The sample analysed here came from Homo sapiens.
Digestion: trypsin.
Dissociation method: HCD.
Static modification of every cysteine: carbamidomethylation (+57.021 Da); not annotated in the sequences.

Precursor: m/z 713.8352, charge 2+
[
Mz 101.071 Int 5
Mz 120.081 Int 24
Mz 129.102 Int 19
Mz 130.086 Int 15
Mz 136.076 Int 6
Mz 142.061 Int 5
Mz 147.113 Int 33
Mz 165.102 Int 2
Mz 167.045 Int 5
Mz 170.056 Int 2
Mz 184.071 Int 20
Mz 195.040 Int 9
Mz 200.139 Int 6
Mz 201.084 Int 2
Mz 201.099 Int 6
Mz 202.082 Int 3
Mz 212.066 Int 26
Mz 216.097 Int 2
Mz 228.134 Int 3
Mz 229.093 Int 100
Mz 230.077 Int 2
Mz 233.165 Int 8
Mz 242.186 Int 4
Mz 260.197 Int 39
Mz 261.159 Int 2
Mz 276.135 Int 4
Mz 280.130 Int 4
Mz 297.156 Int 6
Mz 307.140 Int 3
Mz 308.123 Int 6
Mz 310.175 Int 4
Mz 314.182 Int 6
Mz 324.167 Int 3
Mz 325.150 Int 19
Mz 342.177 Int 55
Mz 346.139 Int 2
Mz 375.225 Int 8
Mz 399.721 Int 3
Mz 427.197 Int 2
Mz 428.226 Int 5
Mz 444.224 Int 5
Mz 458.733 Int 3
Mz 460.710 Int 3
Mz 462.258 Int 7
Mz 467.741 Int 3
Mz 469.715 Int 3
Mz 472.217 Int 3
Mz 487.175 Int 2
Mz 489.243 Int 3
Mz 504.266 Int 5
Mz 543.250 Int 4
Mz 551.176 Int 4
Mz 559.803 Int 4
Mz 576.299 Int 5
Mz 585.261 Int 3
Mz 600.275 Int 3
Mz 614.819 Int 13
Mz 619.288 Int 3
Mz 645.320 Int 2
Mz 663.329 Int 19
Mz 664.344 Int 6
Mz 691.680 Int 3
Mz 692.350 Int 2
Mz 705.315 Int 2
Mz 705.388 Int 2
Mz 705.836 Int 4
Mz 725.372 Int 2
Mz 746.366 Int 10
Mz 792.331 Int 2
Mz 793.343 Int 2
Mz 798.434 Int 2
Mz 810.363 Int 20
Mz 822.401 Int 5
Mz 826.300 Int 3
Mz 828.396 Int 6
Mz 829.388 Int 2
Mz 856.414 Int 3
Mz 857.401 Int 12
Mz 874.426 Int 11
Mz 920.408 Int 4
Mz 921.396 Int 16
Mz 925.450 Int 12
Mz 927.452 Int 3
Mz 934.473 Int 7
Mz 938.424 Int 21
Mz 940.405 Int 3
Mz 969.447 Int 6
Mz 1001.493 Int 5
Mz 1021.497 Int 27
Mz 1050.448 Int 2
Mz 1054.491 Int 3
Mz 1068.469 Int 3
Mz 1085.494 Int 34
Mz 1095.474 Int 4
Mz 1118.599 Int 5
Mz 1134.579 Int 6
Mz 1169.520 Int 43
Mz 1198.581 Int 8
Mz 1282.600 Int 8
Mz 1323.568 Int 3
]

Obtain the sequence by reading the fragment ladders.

A neutral mass of 1425.656 Da follows from the precursor at m/z 713.8352 with charge 2+.

y fragments, read from the C-terminus, starting with one water and one proton (19.018):
y1 147.113: +128.095 = K
y2 260.197: +113.084 = L/I
y3 375.225: +115.028 = D
y4 462.258: +87.033 = S
y5 576.299: +114.041 = N
y6 663.329: +87.030 = S
y7 810.363: +147.034 = M(+15.99)
y8 938.424: +128.061 = Q
y9 1085.494: +147.070 = F
y10 1198.581: +113.087 = L/I
What is left from the last y ion to MH+: 228.08 = maybe M + P, or N + N; order not shown

The b series goes from the N-terminus, and its starting value is a proton (1.007):
b2 229.093: +228.086 = maybe M + P, or N + N; order not shown
b3 342.177: +113.084 = L/I
b4 489.243: +147.066 = F

These steps get as far as {228.086}LFQM[+15.9949]SNSDLK, leaving the gaps open. Any L could be I.

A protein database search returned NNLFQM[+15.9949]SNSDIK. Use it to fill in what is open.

228.086 = NN (calculated 228.086)
Whole peptide: calculated 1425.656 Da, measured 1425.656.

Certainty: very high
Identified fragments: 101.07 Imm-Q, 120.08 Imm-F, 129.10 y1-H2O, 130.09 y1-NH3, 147.11 y1, 184.07 internal-SN-H2O, 200.14 internal-NL-CO, 201.10 a2, 202.08 internal-SN, 212.07 b2-NH3, 228.13 internal-NL, 229.09 b2, 233.17 internal-LF-CO, 242.19 y2-H2O, 260.20 y2, 261.16 internal-LF, 276.14 internal-FQ, 314.18 a3, 324.17 b3-H2O, 325.15 b3-NH3, 342.18 b3, 375.23 y3, 460.71 y8-H2O++, 462.26 y4, 469.72 y8++, 472.22 b4-NH3, 489.24 b4, 543.25 y9++, 576.30 y5, 600.28 b5-NH3, 645.32 y6-H2O, 663.33 y6, 705.32 parent-NH3++, 746.37 y7-CH4SO, 793.34 y7-NH3, 810.36 y7, 874.43 y8-CH4SO, 920.41 y8-H2O, 921.40 y8-NH3, 938.42 y8, 1021.50 y9-CH4SO, 1068.47 y9-NH3, 1085.49 y9, 1134.58 y10-CH4SO, 1198.58 y10